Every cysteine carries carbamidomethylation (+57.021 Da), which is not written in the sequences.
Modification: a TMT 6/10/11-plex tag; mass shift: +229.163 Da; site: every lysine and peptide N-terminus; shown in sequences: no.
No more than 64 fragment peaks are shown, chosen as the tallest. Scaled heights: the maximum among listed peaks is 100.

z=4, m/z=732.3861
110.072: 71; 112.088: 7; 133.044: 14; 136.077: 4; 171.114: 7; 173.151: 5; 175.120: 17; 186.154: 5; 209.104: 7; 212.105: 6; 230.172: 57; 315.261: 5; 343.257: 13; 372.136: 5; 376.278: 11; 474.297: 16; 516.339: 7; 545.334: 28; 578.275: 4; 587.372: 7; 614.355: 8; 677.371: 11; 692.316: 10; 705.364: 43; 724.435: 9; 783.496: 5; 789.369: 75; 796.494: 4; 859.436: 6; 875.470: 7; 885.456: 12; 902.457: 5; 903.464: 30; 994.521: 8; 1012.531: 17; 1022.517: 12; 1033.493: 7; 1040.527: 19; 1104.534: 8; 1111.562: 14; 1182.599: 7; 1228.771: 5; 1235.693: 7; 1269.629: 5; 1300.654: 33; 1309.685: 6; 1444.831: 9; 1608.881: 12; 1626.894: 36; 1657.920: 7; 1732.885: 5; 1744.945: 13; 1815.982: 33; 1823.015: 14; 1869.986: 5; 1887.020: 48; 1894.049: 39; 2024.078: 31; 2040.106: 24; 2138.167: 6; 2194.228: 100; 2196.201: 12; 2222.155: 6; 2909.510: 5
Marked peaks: y1 +R 175.120, y5 578.275, y6 +N 692.316, y7 +P 789.369, y8 +I 902.457, y9 +M 1033.493, y10 +A 1104.534, y12 +PV 1300.654, y13 +K 1657.920, y14 +S 1744.945, y15 +A 1815.982, y16 +A 1887.020, y17 +H 2024.078, b1 +I 343.257, b2 +M 474.297, b3 +A 545.334, b4 +C 705.364, b6 +PT 903.464, b7 +H 1040.527, b8 +A 1111.562, b9 +A 1182.599, b10 +S 1269.629, b11 +K 1626.894, b13 +PV 1823.015, b14 +A 1894.049, b16 +MI 2138.167, y16-NH3 1869.986, b6-H2O 885.456, b7-H2O 1022.517, b11-H2O 1608.881, a1 315.261, a4 677.371, a6 875.470, a7 1012.531, int(VA) 171.114, int(HA) 209.104, int(PN) 212.105, int(PNC) 372.136, int(ASK) 516.339, int(AASK) 587.372, imm(H) 110.072, imm(R-NH3) 112.088, imm(C(cam)) 133.044, whole tag 230.172
Call: IMACPTHAASKPVAMIPNCAATR
Probability: 0.99
Modifications: only the fixed ones
Chemical formula: C119[13C]8H214N34[15N]2O34S4
Intensity explained: 77%
Backbone bonds with an ion: 17 of 22
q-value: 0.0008
Source protein: Fumarate hydratase class I (fumA, Q0K8Q6)
Protein's organism: Cupriavidus necator
Measured neutral mass: 2925.515 Da
Residues whose order the peaks leave open: P5-T6, P12-V13, C19-T22

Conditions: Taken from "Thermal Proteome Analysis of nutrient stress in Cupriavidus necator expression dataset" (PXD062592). Species: Cupriavidus necator H16. The protease here was trypsin. These spectra were measured on Q Exactive. Fragment m/z values are singly charged equivalents where a charge could be assigned, and as recorded otherwise.